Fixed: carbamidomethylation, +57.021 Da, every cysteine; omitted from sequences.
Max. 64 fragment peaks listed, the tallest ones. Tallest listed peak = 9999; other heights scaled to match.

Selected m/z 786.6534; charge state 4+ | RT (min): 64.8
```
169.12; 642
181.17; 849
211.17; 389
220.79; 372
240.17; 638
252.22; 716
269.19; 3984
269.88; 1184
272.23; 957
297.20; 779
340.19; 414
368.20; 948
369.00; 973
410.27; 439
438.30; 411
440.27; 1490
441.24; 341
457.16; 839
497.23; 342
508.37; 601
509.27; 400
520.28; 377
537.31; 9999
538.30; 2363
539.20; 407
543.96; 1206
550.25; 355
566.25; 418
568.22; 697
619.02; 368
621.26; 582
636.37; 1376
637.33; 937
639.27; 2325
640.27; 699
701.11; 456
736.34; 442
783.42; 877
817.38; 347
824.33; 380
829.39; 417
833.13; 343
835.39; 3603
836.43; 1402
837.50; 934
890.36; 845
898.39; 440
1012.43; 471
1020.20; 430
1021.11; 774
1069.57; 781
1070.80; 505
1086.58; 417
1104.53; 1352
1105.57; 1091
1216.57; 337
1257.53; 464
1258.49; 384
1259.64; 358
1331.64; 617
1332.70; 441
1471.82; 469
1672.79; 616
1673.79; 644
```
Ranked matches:
1) PAAGLSAAPVPTAPAAGAPLMDFGNDFVPPAPR	0.99
Molecular formula: C143H219N37O41S
Matched intensity: 71%
Bonds covered: 21 of 32
Source protein: Reticulon-4 (RTN4, Q9NQC3)
Protein positions: 59-91
Organism: Homo sapiens
Residues the ladder does not order: P1-A2, P9-V10, P11-A13, P14-G17, P19-M21, P30-A31, P32-R33
Peak identities:
```
169.12; 642 b2
181.17; 849 none
211.17; 389 none
220.79; 372 y4++
240.17; 638 b3
252.22; 716 none
269.19; 3984 y5++ or a4
269.88; 1184 none
272.23; 957 y2
297.20; 779 b4
340.19; 414 none
368.20; 948 none
369.00; 973 none
410.27; 439 b5
438.30; 411 none
440.27; 1490 y4
441.24; 341 y4 M+1
457.16; 839 none
497.23; 342 b6
508.37; 601 none
509.27; 400 none
520.28; 377 y5-NH3
537.31; 9999 y5
538.30; 2363 y5 M+1
539.20; 407 none
543.96; 1206 none
550.25; 355 b7-H2O
566.25; 418 none
568.22; 697 b7
619.02; 368 none
621.26; 582 b8-H2O
636.37; 1376 y6
637.33; 937 none
639.27; 2325 b8
640.27; 699 b8 M+1
701.11; 456 b17++
736.34; 442 none
783.42; 877 y7
817.38; 347 b10-H2O
824.33; 380 none
829.39; 417 none
833.13; 343 none
835.39; 3603 b10
836.43; 1402 b10 M+1
837.50; 934 none
890.36; 845 none
898.39; 440 y8
1012.43; 471 y9
1020.20; 430 none
1021.11; 774 none
1069.57; 781 y10
1070.80; 505 none
1086.58; 417 b13-H2O
1104.53; 1352 b13
1105.57; 1091 b13 M+1
1216.57; 337 y11
1257.53; 464 none
1258.49; 384 none
1259.64; 358 none
1331.64; 617 y12
1332.70; 441 y12 M+1
1471.82; 469 b18
1672.79; 616 y15
1673.79; 644 y15 M+1
```

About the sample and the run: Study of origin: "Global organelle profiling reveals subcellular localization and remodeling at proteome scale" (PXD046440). The study's record names Homo sapiens and Human coronavirus OC43. The sample: strain: HEK293; material: cells. The protein sample was treated with trypsin for digestion. Tandem mass spectra were obtained on Orbitrap Fusion Lumos by means of HCD fragmentation. Fragment m/z values are accurate only to about 0.5.